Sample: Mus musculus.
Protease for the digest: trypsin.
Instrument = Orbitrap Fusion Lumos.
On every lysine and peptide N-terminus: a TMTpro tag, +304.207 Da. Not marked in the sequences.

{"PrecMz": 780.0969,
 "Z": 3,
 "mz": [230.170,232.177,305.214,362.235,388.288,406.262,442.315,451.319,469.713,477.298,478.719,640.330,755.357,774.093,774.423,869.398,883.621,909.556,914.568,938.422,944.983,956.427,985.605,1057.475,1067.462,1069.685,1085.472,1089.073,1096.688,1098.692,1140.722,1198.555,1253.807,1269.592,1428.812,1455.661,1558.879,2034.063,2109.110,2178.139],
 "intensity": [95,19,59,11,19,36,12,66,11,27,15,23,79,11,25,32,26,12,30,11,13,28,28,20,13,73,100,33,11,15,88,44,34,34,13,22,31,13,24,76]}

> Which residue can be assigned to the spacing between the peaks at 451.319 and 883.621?
The observed gap, 432.302, agrees with the residue mass of lysine (K) with a TMTpro tag, 432.302.

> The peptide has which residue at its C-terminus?
Lysine, K.

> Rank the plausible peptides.
TAM(diox)DNSEIAGEKK (90%)

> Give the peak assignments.
1085.472 b(7) | 1140.722 y(5) | 755.357 b(4) | 1069.685 y(4) | 451.319 y(1) | 305.214 intact tag | 1198.555 b(8) | 406.262 b(1) | 1269.592 b(9) | 1253.807 y(6) | 869.398 b(5) | 956.427 b(6) | 477.298 b(2) | 883.621 y(2) | 774.423 parent-NH3+++ | 640.330 b(3) | 1455.661 b(11) | 1057.475 a(7) | 1067.462 b(7)-H2O | 442.315 y(2)++ | 774.093 parent-H2O+++ | 938.422 b(6)-H2O

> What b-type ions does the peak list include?
b1, b2, b3, b4, b5, b6, b7, b8, b9 and b11.